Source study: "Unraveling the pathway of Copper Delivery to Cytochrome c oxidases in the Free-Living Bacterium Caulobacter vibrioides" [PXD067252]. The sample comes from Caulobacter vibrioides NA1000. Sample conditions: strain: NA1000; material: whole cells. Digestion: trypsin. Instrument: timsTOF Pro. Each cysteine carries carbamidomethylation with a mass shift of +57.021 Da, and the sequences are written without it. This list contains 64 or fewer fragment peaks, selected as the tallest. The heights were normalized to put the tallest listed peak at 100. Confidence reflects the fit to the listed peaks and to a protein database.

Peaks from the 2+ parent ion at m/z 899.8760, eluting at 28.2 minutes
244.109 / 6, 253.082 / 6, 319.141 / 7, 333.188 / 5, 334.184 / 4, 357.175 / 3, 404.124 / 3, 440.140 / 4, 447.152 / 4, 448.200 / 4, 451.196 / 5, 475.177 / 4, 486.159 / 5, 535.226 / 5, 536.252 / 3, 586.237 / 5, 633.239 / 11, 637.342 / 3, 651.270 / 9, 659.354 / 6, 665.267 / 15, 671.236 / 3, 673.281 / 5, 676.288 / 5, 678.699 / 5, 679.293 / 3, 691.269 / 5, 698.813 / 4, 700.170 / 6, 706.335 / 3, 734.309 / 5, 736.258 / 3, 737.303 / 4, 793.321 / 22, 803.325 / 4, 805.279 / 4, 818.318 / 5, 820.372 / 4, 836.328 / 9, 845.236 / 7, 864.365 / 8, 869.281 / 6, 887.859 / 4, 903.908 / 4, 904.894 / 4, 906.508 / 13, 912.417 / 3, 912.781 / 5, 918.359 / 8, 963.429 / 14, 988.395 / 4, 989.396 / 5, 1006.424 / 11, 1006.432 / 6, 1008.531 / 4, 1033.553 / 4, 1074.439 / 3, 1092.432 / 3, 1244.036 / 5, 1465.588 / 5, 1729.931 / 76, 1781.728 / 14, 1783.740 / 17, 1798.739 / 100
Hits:
  FWNSDGEVAGACGN[Deamidated]GTR (prob. 98%)
Chemical formula: C74H107N23O28S
Bonds covered: 8 of 16
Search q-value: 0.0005
Order taken from the database: F1-W2, D5-E7, G10-A11, C12-N14, G15-R17
Explained peaks: y3 333.188 | int GEVA 357.175 | int ACGN[Deamidated] 404.124 | b3 448.200 | b4 535.226 | b5-NH3 633.239 | y6 665.267 | y14++ 676.288 | y8 793.321 | b7-H2O 818.318 | b7 836.328 | y9 864.365 | b8-NH3 918.359 | y10 963.429 | b9-NH3 989.396 | b9 1006.424 | y15 1465.588 | prec 1798.739